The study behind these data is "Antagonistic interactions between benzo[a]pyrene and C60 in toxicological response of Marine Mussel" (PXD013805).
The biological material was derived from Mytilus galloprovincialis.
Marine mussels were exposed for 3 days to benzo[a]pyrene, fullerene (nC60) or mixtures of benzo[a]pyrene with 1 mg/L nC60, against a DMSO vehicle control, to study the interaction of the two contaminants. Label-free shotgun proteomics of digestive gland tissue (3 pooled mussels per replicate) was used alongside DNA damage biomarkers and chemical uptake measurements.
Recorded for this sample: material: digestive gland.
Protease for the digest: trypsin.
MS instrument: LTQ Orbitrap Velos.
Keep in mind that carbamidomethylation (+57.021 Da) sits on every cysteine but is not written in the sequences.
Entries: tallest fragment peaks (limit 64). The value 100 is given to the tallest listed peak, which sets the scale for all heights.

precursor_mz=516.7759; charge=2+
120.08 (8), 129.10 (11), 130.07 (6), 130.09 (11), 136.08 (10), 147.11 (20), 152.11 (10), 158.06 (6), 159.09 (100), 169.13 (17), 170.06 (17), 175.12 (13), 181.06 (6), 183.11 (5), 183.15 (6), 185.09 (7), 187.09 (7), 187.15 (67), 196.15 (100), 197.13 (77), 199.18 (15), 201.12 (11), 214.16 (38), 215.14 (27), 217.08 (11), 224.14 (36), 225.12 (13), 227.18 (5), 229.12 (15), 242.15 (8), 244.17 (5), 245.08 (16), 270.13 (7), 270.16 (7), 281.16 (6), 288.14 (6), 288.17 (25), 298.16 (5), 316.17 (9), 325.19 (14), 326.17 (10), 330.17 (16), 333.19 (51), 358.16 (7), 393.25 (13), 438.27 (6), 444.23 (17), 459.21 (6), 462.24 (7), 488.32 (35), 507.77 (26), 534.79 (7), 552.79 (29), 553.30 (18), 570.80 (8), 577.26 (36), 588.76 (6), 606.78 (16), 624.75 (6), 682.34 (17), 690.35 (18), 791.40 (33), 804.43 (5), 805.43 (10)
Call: QLTLDEWK (99%)
PTMs: none
Theoretical neutral mass: 1031.5288 Da
Error: +8.2 ppm
Bonds covered: 6 of 7
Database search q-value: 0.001
Source protein: Plasminogen activator inhibitor 1 RNA-binding protein (MGAL_10B051678, A0A8B6ETX6)
Protein's organism: Mytilus galloprovincialis
Measured neutral mass: 1031.537 Da
Peak annotations: 129.10 y1-H2O, 130.09 y1-NH3, 147.11 y1, 159.09 imm(W), 187.15 internal-LT-CO, 197.13 internal-LT-H2O, 201.12 internal-LD-CO, 214.16 a2, 215.14 internal-LT, 217.08 internal-DE-CO, 224.14 b2-H2O, 225.12 b2-NH3, 229.12 internal-LD, 242.15 b2, 245.08 internal-DE, 316.17 y2-NH3, 325.19 b3-H2O, 326.17 b3-NH3, 330.17 internal-TLD, 333.19 y2, 358.16 internal-LDE, 438.27 b4-H2O, 444.23 y3-H2O, 459.21 internal-TLDE, 462.24 y3, 507.77 precursor-H2O²⁺, 553.30 b5-H2O, 577.26 y4, 682.34 b6-H2O, 690.35 y5, 791.40 y6